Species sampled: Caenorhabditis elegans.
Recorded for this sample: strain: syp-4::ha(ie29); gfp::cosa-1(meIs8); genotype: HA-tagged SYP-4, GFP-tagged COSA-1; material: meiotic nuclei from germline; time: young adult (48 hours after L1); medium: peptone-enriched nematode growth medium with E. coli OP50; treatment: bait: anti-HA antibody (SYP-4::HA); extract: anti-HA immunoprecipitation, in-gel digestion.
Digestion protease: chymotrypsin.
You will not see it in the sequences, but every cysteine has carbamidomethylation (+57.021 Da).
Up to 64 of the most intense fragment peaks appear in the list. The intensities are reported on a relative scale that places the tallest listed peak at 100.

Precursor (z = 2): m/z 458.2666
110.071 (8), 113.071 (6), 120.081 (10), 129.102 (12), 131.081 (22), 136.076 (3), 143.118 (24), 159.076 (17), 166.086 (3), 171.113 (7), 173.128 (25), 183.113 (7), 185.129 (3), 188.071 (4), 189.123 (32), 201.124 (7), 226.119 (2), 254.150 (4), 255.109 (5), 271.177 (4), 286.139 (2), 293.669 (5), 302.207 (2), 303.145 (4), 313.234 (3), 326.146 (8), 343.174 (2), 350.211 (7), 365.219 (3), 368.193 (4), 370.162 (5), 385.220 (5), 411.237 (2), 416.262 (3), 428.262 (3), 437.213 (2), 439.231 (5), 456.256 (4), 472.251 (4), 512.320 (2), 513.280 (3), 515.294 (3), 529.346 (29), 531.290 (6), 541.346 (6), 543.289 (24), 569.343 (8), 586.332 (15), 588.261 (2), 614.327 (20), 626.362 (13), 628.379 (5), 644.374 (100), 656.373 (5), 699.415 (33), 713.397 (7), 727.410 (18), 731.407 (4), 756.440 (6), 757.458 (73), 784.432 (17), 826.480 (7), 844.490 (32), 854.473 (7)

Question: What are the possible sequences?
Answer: ASIDRALGL - 0.99

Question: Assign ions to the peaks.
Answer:
189.123	y2
302.207	y3
529.346	y5
644.374	y6
757.458	y7
844.490	y8
159.076	b2
543.289	b5
614.327	b6
727.410	b7
784.432	b8
171.113	y2-H2O
512.320	y5-NH3
626.362	y6-H2O
826.480	y8-H2O
254.150	b3-H2O
131.081	a2
515.294	a5
586.332	a6
699.415	a7
756.440	a8
173.128	internal-SI-CO
183.113	internal-SI-H2O
185.129	internal-AL
201.124	internal-SI
343.174	internal-DRA
385.220	internal-IDR
456.256	internal-IDRA
472.251	internal-SIDR

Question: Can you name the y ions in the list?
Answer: y2, y3, y5, y6, y7 and y8.

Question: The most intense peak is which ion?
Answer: The signal at m/z 644.374 is annotated y6: the last 6 residues (DRALGL), charge 1+.